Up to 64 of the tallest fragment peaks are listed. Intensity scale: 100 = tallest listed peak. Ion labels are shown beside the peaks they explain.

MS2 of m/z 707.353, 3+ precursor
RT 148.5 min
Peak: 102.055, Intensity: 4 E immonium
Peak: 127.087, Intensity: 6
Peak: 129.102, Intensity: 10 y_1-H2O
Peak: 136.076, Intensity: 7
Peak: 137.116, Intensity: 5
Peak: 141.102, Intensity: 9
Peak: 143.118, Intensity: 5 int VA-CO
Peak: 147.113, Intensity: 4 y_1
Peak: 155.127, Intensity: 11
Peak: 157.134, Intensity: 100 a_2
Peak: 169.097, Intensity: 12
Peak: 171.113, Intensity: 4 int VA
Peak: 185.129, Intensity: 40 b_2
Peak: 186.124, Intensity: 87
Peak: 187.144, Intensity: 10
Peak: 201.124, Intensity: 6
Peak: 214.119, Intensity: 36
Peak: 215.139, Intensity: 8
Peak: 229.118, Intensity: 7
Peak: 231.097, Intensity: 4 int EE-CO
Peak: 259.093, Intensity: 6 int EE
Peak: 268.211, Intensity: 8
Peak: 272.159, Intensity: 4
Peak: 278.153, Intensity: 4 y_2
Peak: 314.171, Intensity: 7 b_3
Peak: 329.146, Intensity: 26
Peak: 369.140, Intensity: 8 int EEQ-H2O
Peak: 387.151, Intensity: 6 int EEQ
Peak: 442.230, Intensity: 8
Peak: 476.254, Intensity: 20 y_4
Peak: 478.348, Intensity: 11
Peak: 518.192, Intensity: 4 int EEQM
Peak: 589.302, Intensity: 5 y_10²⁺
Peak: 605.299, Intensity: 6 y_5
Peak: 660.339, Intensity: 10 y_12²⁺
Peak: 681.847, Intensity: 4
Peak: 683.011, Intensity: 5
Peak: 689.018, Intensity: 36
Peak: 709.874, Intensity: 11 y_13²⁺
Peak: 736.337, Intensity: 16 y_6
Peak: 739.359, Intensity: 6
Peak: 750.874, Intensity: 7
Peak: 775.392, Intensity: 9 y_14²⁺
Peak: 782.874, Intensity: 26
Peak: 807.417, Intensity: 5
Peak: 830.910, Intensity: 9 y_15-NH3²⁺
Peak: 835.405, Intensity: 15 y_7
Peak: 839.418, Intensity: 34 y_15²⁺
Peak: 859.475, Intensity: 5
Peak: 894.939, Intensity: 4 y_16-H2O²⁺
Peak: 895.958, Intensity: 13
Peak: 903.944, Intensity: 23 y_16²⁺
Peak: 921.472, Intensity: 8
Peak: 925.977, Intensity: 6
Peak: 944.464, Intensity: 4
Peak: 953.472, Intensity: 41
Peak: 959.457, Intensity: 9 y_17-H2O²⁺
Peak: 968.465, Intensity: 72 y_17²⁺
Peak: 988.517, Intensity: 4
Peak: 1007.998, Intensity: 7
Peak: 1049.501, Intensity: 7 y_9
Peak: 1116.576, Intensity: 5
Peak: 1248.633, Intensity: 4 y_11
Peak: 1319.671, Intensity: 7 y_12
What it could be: {"AIEEQMVAAKDVVMEPTMK": "99%"}
PTMs: none
Calculated mass: 2119.0363 Da
Share of listed intensity explained: 51%
Species: Homo sapiens
Neutral mass: 2119.037 Da
Order not fixed by the main ion series: A1-I2, D11-V12, P16-T17

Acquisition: This sample is of Homo sapiens origin. The sample: material: cells; strain: 143B.TK- and its rho0 derivative (mixed); method: SILAC labelling, Q Exactive; silac mix: rho0 cells versus parental 143B.TK- cells. The digest was prepared with trypsin. Ion dissociation was performed by HCD.